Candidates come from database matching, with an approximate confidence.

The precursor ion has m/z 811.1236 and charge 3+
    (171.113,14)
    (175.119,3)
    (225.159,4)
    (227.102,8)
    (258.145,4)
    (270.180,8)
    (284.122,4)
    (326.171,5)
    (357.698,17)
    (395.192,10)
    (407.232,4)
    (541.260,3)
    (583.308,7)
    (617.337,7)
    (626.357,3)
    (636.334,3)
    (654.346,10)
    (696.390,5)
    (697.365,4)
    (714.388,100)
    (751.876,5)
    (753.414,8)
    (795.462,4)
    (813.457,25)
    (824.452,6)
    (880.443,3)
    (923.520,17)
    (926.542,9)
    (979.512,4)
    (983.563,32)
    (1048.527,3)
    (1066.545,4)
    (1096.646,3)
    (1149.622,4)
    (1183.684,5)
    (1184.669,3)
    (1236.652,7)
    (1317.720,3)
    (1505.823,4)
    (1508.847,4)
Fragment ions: 171.11: b2, 175.12: y1, 227.10: int. PE, 258.15: int. SLG, 270.18: b3, 284.12: int. PDA, 326.17: int. PEV, 357.70: y8 2+, 407.23: y9 2+, 541.26: int. PDASLG, 583.31: int. PEVSLG, 617.34: y7, 697.37: y8-NH3, 714.39: y8, 753.41: b8, 813.46: y9, 923.52: b10, 926.54: y10, 983.56: y11, 1096.65: y12, 1149.62: b12, 1183.68: y13, 1505.82: b16, 1508.85: y16
Best hit: VAVPDASLGLPEVSLGIVPGAGGTVR - very high
Mods: none
Molecular formula: C108H183N29O34
Calculated monoisotopic mass: 2430.3482 Da
Precursor mass error: +0.3 ppm
Share of listed intensity explained: 80%
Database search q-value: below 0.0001
Precursor neutral mass: 2430.349 Da

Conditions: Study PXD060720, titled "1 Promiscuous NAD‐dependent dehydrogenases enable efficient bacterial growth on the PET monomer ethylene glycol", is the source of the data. Species sampled: Paracoccus denitrificans SD1. The protein sample was treated with trypsin for digestion. MS2 spectra: HCD, acquired on Orbitrap Exploris 480.